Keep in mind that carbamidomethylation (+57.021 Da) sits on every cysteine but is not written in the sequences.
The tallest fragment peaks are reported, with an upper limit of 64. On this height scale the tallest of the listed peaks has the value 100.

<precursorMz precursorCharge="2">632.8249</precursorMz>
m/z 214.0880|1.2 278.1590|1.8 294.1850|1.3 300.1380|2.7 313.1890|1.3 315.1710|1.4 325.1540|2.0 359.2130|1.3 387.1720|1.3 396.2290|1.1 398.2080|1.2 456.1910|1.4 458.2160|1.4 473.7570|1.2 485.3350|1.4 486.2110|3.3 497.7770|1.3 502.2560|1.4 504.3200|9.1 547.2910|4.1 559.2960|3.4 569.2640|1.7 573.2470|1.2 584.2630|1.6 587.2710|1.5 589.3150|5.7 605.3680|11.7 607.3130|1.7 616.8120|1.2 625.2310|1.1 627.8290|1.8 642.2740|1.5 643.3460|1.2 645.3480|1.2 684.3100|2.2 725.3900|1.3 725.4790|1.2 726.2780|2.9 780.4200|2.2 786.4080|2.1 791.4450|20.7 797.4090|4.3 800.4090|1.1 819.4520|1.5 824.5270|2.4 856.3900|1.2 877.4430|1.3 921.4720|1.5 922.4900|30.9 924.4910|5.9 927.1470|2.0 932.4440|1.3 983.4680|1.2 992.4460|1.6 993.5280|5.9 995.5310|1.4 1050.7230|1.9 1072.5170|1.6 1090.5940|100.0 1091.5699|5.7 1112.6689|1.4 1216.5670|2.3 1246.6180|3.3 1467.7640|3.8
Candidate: SSPAMWTPIFK 99%
Elemental formula: C60H89N13O15S | Theoretical neutral mass: 1263.6322 Da | Error: +2.4 ppm | Intensity explained: 67% | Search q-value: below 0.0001 | Observed mass: 1263.635 Da
Peak assignments:
1090.59  y9
922.49  y7
791.45  y6
605.37  y5
504.32  y4
993.53  y8
589.32  y10^2
300.14  internal PAM
325.15  b4-H2O
642.27  b6-H2O
587.27  internal PAMWT
456.19  b5-H2O
387.17  internal SPAM
294.19  y2
396.23  y6^2

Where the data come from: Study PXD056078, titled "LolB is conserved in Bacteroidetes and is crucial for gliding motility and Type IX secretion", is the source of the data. The specimen is from Flavobacterium johnsoniae. Proteins were digested with trypsin. The instrument was timsTOF Pro.